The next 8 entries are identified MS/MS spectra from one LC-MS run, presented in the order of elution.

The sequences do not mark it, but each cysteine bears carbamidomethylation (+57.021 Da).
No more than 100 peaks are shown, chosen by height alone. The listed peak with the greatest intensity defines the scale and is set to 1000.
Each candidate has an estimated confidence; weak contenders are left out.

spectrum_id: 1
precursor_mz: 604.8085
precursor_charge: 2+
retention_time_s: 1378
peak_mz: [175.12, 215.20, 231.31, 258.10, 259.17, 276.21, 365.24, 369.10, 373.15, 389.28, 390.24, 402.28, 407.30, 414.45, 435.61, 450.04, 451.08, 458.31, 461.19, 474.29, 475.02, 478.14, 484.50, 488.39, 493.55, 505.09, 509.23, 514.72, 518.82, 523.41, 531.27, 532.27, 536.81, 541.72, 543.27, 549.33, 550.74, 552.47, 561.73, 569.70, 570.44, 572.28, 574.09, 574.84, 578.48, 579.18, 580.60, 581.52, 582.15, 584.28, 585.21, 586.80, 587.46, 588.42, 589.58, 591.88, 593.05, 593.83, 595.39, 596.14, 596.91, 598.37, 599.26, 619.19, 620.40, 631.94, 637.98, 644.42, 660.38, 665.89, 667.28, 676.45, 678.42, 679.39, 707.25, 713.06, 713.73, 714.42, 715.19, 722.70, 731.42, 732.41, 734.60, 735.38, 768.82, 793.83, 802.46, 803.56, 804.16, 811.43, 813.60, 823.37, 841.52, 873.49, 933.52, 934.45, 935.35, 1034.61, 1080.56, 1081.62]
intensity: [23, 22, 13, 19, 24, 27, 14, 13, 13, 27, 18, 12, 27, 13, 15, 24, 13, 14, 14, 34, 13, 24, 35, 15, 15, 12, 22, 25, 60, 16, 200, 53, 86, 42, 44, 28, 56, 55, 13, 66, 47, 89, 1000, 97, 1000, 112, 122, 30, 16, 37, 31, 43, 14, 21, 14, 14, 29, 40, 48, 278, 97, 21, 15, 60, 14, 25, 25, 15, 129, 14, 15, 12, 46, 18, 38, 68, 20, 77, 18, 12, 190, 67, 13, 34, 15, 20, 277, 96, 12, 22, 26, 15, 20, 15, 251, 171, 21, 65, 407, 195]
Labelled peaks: 175.12 [y1], 259.17 [b2-NH3], 276.21 [b2], 389.28 [b3-H2O], 407.30 [b3], 474.29 [y4], 531.27 [y5], 549.33 [b5], 596.14 [precursor-H2O++], 660.38 [y6], 678.42 [b6], 679.39 [b6 isotope], 714.42 [y7-NH3], 731.42 [y7], 732.41 [y7 isotope], 735.38 [b7], 802.46 [y8], 803.56 [y8 isotope], 933.52 [y9], 934.45 [y9 isotope], 1034.61 [b10], 1080.56 [y10], 1081.62 [y10 isotope]
Interpretation: KFMAAEGGIER
Match probability: 99%
Other possibilities: none close
Chemical formula: C52H85N15O16S
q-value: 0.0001
Measured neutral mass: 1207.602 Da
Order not fixed by the main ion series: G8-E10

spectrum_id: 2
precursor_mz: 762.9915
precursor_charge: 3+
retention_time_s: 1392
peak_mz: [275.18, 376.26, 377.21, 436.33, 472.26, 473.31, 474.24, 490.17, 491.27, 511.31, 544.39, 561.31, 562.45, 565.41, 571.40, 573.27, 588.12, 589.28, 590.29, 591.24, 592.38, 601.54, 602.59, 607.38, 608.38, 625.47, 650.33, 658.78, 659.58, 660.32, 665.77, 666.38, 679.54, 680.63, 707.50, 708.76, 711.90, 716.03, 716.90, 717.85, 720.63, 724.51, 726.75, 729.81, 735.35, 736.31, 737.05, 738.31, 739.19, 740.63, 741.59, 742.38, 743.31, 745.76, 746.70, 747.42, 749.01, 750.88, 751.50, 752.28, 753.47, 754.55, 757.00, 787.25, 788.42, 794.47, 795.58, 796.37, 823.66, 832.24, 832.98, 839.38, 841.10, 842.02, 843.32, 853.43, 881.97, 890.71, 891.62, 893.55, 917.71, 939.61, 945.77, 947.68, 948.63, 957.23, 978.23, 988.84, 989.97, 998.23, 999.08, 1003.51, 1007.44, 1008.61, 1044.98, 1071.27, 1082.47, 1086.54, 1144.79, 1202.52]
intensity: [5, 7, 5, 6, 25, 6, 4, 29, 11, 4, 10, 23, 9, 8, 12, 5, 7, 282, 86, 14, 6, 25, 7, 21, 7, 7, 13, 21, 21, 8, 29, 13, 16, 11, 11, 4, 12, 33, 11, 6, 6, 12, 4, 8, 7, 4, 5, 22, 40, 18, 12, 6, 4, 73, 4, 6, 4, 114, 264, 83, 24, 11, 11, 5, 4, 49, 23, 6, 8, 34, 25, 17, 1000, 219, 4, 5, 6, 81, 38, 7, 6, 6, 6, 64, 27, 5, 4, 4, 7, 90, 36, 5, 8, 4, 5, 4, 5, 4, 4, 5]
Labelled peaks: 490.17 [b4-H2O], 491.27 [b4-H2O isotope], 589.28 [b5-H2O], 601.54 [y11++], 607.38 [b5], 608.38 [b5 isotope], 658.78 [y12++], 665.77 [y18+++], 716.03 [y13++], 738.31 [b13-H2O++], 794.47 [y7], 795.58 [y7 isotope], 841.10 [y15++], 890.71 [y16++], 947.68 [y17++], 998.23 [y18++]
Interpretation: EYTNVYSNDGHNVDNEGTMK
Match probability: 90%
Other possibilities: none close
Chemical formula: C94H139N27O38S
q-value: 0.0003
Measured neutral mass: 2285.953 Da
Order not fixed by the main ion series: E1-Y2, Y6-S7, G10-V13, D14-K20

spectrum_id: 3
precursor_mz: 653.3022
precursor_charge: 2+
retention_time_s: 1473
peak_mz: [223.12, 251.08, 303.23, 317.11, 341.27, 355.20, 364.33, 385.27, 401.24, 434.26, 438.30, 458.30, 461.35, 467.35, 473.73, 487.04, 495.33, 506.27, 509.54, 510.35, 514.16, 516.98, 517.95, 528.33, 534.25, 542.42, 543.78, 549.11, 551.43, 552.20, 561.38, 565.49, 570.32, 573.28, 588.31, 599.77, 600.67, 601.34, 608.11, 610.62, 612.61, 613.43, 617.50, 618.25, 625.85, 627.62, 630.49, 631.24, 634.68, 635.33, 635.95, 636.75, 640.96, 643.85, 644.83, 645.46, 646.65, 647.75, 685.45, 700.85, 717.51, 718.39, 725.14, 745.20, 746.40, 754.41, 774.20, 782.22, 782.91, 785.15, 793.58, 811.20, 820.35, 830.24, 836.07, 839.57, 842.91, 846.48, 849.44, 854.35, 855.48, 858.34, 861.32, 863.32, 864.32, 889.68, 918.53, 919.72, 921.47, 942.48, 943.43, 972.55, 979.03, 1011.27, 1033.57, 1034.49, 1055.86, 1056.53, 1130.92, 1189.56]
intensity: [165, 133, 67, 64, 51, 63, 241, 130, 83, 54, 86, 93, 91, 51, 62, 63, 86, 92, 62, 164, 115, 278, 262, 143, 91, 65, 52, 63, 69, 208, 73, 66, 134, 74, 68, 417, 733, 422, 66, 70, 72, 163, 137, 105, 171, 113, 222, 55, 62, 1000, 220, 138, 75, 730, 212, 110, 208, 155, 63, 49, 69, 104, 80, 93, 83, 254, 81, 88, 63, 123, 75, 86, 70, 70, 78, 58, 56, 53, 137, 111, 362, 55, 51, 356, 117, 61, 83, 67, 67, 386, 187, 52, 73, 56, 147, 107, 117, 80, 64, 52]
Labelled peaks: 223.12 [a2], 251.08 [b2], 364.33 [b3], 438.30 [y4], 495.33 [y5], 528.33 [y11++], 534.25 [b5-H2O], 552.20 [b5], 643.85 [precursor-H2O++], 754.41 [y8], 855.48 [y9], 942.48 [y10], 943.43 [y10 isotope]
Interpretation: SYISTGSDGSGFK
Match probability: 99%
Other possibilities: none close
Chemical formula: C56H84N14O22
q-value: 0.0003
Measured neutral mass: 1304.590 Da
Order not fixed by the main ion series: S1-Y2, G6-D8, S10-K13

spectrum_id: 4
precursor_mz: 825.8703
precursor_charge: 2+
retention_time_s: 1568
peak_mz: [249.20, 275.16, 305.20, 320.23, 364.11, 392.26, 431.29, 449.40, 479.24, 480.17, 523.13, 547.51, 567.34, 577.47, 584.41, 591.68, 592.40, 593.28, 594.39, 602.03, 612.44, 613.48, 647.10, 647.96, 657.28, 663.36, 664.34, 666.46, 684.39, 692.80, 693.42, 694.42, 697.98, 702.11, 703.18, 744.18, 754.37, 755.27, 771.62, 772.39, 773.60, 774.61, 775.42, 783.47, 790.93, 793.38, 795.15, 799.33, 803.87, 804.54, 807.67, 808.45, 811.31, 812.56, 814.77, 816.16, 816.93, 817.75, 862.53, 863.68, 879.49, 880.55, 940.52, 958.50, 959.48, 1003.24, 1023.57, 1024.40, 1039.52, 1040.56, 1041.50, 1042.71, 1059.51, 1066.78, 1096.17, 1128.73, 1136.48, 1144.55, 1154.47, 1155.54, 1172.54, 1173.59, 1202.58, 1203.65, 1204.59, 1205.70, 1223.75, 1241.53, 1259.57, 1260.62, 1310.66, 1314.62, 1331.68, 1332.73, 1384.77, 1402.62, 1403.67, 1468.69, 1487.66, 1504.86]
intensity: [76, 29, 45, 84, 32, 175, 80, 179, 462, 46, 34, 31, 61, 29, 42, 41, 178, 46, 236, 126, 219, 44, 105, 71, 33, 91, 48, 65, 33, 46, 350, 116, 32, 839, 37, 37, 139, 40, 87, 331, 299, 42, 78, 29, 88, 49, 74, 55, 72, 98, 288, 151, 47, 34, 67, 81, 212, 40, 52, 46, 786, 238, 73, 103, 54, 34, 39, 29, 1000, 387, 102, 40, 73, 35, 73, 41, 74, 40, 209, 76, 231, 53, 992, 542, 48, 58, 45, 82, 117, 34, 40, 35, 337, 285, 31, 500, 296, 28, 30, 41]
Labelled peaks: 249.20 [b2], 305.20 [y3], 320.23 [b3], 392.26 [y4], 431.29 [b4-H2O], 449.40 [b4], 479.24 [y5], 480.17 [y5 isotope], 584.41 [a5], 592.40 [y6], 593.28 [y6 isotope], 594.39 [b5-H2O], 602.03 [y11++], 612.44 [b5], 613.48 [b5 isotope], 666.46 [y12++], 693.42 [y7], 694.42 [y7 isotope], 702.11 [y13++], 754.37 [b6-H2O], 772.39 [b6], 775.42 [y14++], 804.54 [y8-H2O], 811.31 [b7-H2O], 816.93 [precursor-H2O++], 862.53 [y9-NH3], 879.49 [y9], 880.55 [y9 isotope], 958.50 [b8], 959.48 [b8 isotope], 1039.52 [y10], 1040.56 [y10 isotope], 1059.51 [b9], 1144.55 [a10], 1154.47 [b10-H2O], 1155.54 [b10-H2O isotope], 1172.54 [b10], 1173.59 [b10 isotope], 1202.58 [y11], 1203.65 [y11 isotope], 1241.53 [b11-H2O], 1259.57 [b11], 1260.62 [b11 isotope], 1314.62 [y12-NH3], 1331.68 [y12], 1332.73 [y12 isotope], 1402.62 [y13], 1403.67 [y13 isotope]
Interpretation: TFAEYCGETLSSSAK
Match probability: 99%
Other possibilities: none close
Chemical formula: C70H107N17O27S
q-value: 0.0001
Measured neutral mass: 1649.726 Da
Order not fixed by the main ion series: G7-E8, S13-K15

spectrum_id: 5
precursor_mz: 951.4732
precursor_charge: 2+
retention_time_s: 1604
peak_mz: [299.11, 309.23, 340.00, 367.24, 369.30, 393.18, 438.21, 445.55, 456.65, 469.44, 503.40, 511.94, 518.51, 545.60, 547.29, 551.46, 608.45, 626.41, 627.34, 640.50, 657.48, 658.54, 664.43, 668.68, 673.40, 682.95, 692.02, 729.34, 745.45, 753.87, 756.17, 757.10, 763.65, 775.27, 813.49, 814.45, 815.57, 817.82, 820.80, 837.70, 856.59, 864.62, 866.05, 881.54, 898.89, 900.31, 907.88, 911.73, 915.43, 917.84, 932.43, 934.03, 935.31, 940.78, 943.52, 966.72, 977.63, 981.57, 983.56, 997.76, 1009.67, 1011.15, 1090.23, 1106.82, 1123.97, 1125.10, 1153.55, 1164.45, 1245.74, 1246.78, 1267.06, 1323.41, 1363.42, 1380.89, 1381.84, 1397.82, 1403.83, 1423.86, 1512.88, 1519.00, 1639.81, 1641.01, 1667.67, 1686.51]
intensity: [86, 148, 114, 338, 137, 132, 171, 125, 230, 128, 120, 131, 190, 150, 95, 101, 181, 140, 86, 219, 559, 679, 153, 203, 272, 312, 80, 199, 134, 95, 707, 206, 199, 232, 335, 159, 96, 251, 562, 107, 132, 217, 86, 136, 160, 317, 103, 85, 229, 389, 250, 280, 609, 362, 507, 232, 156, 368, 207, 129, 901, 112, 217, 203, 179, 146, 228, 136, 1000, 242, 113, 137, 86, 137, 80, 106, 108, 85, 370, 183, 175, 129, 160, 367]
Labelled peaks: 503.40 [y5], 640.50 [y7-NH3], 657.48 [y7], 756.17 [y14++], 813.49 [y8], 814.45 [y8 isotope], 820.80 [y15++], 1009.67 [y10], 1123.97 [y11], 1125.10 [y11 isotope], 1245.74 [b10], 1246.78 [b10 isotope], 1397.82 [y13], 1512.88 [b13], 1639.81 [y15], 1641.01 [y15 isotope]
Interpretation: MMEINCNPVRPGLTAAK
Match probability: 99%
Other possibilities: none close
Chemical formula: C79H136N24O24S3
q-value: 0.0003
Measured neutral mass: 1900.932 Da
Order not fixed by the main ion series: N5-C6, P8-V9, P11-G12, T14-K17

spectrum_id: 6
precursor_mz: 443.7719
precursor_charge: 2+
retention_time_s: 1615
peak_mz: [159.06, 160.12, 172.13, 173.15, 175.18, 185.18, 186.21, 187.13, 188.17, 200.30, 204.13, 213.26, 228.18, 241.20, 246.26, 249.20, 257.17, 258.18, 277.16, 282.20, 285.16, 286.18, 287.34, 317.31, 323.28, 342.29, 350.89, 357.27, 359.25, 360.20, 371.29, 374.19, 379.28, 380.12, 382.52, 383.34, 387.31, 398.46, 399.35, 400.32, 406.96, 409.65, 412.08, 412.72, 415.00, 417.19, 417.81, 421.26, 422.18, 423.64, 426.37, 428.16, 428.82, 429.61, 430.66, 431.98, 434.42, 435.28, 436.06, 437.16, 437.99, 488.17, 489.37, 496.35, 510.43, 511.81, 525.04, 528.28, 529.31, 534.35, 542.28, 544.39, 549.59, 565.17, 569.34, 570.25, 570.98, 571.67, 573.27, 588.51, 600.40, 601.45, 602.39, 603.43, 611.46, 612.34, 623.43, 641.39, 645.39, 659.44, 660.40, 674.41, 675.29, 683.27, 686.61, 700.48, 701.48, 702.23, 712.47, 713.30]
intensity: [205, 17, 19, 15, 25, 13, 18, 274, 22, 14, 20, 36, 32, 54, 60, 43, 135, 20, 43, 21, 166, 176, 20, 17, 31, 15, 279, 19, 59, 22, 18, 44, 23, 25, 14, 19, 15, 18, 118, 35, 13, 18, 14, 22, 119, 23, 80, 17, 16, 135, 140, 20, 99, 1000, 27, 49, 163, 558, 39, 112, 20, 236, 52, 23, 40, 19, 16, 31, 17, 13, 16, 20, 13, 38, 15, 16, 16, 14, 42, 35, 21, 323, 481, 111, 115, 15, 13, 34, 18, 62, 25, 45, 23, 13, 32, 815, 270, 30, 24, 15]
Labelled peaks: 159.06 [a2], 175.18 [y1], 187.13 [b2], 228.18 [y2-H2O], 246.26 [y2], 286.18 [b3], 350.89 [y6++], 359.25 [y3], 399.35 [b4], 510.43 [b5-H2O], 528.28 [b5], 601.45 [y5], 641.39 [b6], 700.48 [y6], 701.48 [y6 isotope], 712.47 [b7]
Interpretation: SVVLEIAR
Match probability: 99%
Other possibilities: none close
Chemical formula: C39H71N11O12
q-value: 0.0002
Measured neutral mass: 885.529 Da
Order not fixed by the main ion series: S1-V2

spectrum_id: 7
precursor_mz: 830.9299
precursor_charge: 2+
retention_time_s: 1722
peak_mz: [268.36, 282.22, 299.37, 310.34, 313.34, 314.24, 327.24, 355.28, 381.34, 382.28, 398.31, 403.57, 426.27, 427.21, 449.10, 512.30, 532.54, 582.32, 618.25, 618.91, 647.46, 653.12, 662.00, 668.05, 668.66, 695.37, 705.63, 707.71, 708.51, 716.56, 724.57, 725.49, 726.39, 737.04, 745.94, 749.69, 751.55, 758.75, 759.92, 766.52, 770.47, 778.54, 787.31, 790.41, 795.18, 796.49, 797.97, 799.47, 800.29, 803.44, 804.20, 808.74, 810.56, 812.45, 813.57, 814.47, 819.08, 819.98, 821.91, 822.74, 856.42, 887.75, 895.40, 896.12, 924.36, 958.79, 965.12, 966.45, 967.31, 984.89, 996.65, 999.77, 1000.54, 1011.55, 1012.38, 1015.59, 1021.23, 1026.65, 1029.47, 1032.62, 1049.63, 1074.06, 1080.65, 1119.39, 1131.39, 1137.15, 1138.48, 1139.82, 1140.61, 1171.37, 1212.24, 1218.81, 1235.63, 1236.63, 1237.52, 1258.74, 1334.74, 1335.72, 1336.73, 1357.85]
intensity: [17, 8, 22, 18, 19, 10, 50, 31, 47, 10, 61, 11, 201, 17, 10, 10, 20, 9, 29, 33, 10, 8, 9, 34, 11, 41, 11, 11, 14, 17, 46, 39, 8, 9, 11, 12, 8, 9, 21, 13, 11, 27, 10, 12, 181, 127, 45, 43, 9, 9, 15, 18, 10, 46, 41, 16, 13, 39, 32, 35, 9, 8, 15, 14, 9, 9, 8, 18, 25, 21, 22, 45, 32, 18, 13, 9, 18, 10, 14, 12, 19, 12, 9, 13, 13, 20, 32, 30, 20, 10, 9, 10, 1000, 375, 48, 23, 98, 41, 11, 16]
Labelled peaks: 299.37 [a4], 327.24 [b4], 398.31 [a5], 426.27 [b5], 427.21 [b5 isotope], 618.25 [y10++], 668.05 [y11++], 695.37 [y5], 724.57 [y12++], 759.92 [y13++], 795.18 [y14++], 821.91 [precursor-H2O++], 1138.48 [y9], 1235.63 [y10], 1236.63 [y10 isotope], 1258.74 [b12], 1334.74 [y11], 1335.72 [y11 isotope]
Interpretation: AAALVPNETVYEVER
Match probability: 98%
Other possibilities: none close
Chemical formula: C73H117N19O25
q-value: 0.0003
Measured neutral mass: 1659.845 Da
Order not fixed by the main ion series: N7-V10, Y11-E12, V13-R15

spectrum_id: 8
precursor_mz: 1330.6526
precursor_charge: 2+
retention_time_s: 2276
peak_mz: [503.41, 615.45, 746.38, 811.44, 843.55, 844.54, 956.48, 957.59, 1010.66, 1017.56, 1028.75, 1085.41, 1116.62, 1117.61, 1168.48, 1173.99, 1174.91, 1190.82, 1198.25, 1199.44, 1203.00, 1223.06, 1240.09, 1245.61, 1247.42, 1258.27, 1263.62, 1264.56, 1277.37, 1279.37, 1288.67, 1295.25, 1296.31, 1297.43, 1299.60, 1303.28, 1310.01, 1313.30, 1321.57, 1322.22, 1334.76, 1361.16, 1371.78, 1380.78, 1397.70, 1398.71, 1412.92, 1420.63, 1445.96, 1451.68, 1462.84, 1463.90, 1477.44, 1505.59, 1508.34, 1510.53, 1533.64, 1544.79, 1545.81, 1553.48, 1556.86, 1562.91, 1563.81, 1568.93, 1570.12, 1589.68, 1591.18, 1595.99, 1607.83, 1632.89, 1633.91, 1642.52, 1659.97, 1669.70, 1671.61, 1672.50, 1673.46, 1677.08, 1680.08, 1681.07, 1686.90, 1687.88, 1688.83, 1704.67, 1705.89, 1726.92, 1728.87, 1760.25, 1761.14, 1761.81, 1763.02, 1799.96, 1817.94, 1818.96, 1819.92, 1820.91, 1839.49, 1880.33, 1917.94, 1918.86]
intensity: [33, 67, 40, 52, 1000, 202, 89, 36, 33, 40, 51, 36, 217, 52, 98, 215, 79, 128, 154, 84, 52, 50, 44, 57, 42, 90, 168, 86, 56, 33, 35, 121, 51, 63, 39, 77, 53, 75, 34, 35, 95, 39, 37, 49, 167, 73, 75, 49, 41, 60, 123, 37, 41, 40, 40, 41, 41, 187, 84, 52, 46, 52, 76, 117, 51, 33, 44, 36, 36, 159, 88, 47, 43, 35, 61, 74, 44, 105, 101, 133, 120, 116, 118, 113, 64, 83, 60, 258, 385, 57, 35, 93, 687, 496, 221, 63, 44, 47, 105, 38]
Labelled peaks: 503.41 [y4], 746.38 [y7], 843.55 [y8], 844.54 [y8 isotope], 956.48 [y9], 957.59 [y9 isotope], 1010.66 [b11-H2O], 1085.41 [b12], 1116.62 [y10], 1117.61 [y10 isotope], 1245.61 [y11-H2O], 1263.62 [y11], 1264.56 [y11 isotope], 1334.76 [y12], 1380.78 [b15-NH3], 1397.70 [b15], 1398.71 [b15 isotope], 1462.84 [y13], 1463.90 [y13 isotope], 1544.79 [b16], 1545.81 [b16 isotope], 1632.89 [y15], 1633.91 [y15 isotope], 1686.90 [b17-H2O], 1687.88 [b17-H2O isotope], 1761.81 [y16], 1799.96 [b18-H2O], 1817.94 [b18], 1818.96 [y17], 1819.92 [y17 isotope], 1917.94 [y18], 1918.86 [y18 isotope]
Interpretation: TAADAAEIVGEGLQAFCIPGSVAEQR
Match probability: 99%
Other possibilities: none close
Chemical formula: C113H182N32O40S
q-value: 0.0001
Measured neutral mass: 2659.291 Da
Order not fixed by the main ion series: T1-I8, G20-V22, A23-R26

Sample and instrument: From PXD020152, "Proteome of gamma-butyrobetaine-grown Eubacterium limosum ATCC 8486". The sample derives from Eubacterium limosum. Experimental condition: strain: ATCC 8486; genome: CP019962.1; material: cells; treatment: gamma-butyrobetaine as growth substrate; dose: 50 mM; medium: defined anaerobic low salt medium. Proteins were digested with trypsin. MS instrument: Orbitrap Fusion. Fragment masses are of low resolution, good to about 0.5 m/z.